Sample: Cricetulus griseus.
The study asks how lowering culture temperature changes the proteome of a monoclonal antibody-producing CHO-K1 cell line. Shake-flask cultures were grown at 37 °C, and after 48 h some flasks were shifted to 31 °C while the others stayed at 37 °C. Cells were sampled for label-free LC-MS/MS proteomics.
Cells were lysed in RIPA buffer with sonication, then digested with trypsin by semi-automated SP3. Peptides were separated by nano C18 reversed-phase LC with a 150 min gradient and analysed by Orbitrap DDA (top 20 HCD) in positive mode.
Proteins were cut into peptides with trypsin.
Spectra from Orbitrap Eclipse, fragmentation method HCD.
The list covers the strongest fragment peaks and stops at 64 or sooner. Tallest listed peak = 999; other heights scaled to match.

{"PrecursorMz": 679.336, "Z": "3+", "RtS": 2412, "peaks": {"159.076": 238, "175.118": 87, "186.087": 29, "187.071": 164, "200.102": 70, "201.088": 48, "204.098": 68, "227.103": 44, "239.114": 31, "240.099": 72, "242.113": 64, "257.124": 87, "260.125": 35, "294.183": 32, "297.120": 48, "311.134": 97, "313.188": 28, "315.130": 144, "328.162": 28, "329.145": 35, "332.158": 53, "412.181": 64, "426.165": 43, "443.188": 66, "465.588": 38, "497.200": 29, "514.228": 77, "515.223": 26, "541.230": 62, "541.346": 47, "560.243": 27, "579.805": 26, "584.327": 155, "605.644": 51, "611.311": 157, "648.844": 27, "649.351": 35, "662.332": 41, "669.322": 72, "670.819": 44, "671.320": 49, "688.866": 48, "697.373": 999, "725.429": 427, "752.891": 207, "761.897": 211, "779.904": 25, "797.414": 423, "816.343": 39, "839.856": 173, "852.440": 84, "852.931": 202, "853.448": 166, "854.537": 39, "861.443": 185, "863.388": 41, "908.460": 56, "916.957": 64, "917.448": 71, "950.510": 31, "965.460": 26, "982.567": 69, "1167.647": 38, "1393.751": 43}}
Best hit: DAQQAEPEGQEKPSPAVVR (0.99)
PTMs: none
Molecular formula: C85H138N26O32
Theoretical neutral mass: 2034.9970 Da
Share of listed intensity explained: 76%
Cleavages seen: 11 of 18
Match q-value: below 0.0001
From protein: Protein PRRC2C isoform X2 (Prrc2c, A0A9J7JSD1)
Residues the ladder does not order: D1-A2, G9-Q10, E11-K12, P13-S14, P15-V18
Assignments:
m/z 159.08: a2
m/z 175.12: y1
m/z 186.09: int GQ
m/z 187.07: b2
m/z 200.10: int AQ
m/z 201.09: int AE
m/z 227.10: int EP
m/z 257.12: int QQ
m/z 297.12: b3-H2O
m/z 311.13: int QAE-H2O
m/z 313.19: int KPS
m/z 315.13: b3
m/z 328.16: int AQQ
m/z 329.15: int QAE
m/z 412.18: int PEGQ
m/z 426.17: b4-NH3
m/z 443.19: b4
m/z 497.20: b5-NH3
m/z 514.23: b5
m/z 541.35: y5
m/z 584.33: y11++
m/z 648.84: y12++
m/z 649.35: y12++ M+1
m/z 669.32: int PEGQEK
m/z 688.87: y13-NH3++
m/z 697.37: y13++
m/z 725.43: y7
m/z 752.89: y14-H2O++
m/z 761.90: y14++
m/z 797.41: y15++
m/z 852.44: y16-H2O++
m/z 852.93: y16-NH3++
m/z 861.44: y16++
m/z 916.96: y17-NH3++
m/z 982.57: y9
m/z 1167.65: y11
m/z 1393.75: y13